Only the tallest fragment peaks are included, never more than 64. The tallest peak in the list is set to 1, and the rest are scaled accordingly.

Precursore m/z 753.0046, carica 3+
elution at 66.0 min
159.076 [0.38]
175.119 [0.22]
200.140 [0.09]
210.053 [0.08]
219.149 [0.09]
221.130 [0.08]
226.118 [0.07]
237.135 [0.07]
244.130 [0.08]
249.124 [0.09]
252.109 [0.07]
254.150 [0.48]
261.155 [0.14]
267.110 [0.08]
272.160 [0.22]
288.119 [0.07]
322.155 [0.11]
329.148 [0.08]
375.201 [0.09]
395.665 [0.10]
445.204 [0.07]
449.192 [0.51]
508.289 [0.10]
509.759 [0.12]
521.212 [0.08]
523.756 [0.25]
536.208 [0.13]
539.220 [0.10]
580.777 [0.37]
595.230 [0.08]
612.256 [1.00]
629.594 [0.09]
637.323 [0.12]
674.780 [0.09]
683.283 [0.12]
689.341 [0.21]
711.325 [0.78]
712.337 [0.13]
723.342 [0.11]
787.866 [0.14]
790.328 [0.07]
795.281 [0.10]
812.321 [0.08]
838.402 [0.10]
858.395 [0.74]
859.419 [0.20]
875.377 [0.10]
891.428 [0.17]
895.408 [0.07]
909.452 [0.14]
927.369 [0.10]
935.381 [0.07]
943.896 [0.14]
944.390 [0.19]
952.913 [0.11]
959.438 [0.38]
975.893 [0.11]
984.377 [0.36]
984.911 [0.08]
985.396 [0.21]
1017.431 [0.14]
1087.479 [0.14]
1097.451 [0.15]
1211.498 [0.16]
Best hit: ASLVHENSAHNIGDEFC(cam)N(deam)NK
P(correct): 0.95
Lower-ranked matches: none in contention
Elemental formula: C93H141N29O35S; Calculated monoisotopic mass: 2255.9866 Da; Precursor error: +2.4 ppm; Source protein: Asparagine synthetase [glutamine-hydrolyzing] (asns-2, Q21463); Neutral mass: 2255.992 Da
Identified fragments: 254.150 = b3-H2O+ | 159.076 = b2+ | 580.777 = b11++ | 984.377 = y8+ | 523.756 = b10++ | 272.160 = b3+ | 944.390 = y16++ isotope | 891.428 = b9-H2O+ | 1211.498 = y10+ | 1097.451 = y9+ | 909.452 = b9+ | 261.155 = y2+ | 943.896 = y16++ | 787.866 = b15++ | 536.208 = y4+ | 637.323 = b6+ | 683.283 = y5+ | 723.342 = b14++ | 508.289 = b5+ | 838.402 = b8+ | 927.369 = y7+ | 875.377 = y15++ | 674.780 = y11++ | 244.130 = y2-NH3+ | 984.911 = y17-NH3++ | 812.321 = y6+ | 935.381 = y16-NH3++

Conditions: Species listed for the study: Caenorhabditis elegans and Homo sapiens. For digestion, trypsin was used. The spectra come from Q Exactive HF, and fragmentation was by HCD.